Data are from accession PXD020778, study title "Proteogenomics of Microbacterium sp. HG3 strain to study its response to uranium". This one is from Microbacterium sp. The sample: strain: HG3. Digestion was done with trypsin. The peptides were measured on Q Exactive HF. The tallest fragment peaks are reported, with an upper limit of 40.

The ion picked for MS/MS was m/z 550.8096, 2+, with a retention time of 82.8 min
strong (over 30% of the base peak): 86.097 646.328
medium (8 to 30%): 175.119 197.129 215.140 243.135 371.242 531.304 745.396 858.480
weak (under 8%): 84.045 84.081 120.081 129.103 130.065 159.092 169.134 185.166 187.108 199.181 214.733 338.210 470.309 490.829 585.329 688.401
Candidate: ELLVDAVWR (confidence 0.99)
PTMs: none
Formula: C51H81N13O14
Calculated mass: 1099.6026 Da
Matched intensity: 76%
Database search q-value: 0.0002
Measured neutral mass: 1099.605 Da
Order not fixed by the main ion series: E1-L2, A6-W8
Peak labels:
* 86.097 = immonium L/I
* 646.328 = y5
* 215.140 = a2
* 745.396 = y6
* 243.135 = b2
* 858.480 = y7
* 531.304 = y4
* 175.119 = y1
* 338.210 = b3-H2O
* 84.045 = immonium E-H2O
* 159.092 = immonium W